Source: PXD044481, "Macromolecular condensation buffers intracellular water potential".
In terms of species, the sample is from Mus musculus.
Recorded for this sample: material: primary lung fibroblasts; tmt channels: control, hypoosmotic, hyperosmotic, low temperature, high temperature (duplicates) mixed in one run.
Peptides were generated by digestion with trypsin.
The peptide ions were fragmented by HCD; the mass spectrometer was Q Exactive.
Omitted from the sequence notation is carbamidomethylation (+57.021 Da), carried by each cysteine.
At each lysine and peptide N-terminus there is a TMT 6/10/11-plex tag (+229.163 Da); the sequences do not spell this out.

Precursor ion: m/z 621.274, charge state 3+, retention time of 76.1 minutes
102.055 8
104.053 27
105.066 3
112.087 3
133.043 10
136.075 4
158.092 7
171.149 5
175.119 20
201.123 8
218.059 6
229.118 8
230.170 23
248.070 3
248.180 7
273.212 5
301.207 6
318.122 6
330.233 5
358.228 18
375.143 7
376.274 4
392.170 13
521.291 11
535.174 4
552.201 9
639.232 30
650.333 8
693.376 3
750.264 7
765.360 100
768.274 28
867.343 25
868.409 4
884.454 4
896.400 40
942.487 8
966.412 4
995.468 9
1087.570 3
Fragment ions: 175.119 [y(1)+], 392.170 [y(3)+], 552.201 [y(4)+], 639.232 [y(5)+], 768.274 [y(6)+], 867.343 [y(7)+], 966.412 [y(8)+], 358.228 [b(1)+], 521.291 [b(2)+], 650.333 [b(3)+], 765.360 [b(4)+], 896.400 [b(5)+], 995.468 [b(6)+], 158.092 [y(1)-NH3+], 318.122 [y(2)-NH3+], 375.143 [y(3)-NH3+], 535.174 [y(4)-NH3+], 750.264 [y(6)-H2O+], 330.233 [a(1)+], 868.409 [a(5)+], 201.123 [int(VE-CO)], 218.059 [int(CG)], 229.118 [int(VE)], 248.070 [int(SC)], 102.055 [immonium E], 104.053 [immonium M], 112.087 [immonium R-NH3], 133.043 [immonium C(cam)], 136.075 [immonium Y], 230.170 [cleaved tag]
Possible identities:
* QYEDMVVESCGCR (prob. 99%)
Mods: only the fixed ones
Elemental formula: C72[13C]4H121N20[15N]O27S3
Share of listed intensity explained: 91%
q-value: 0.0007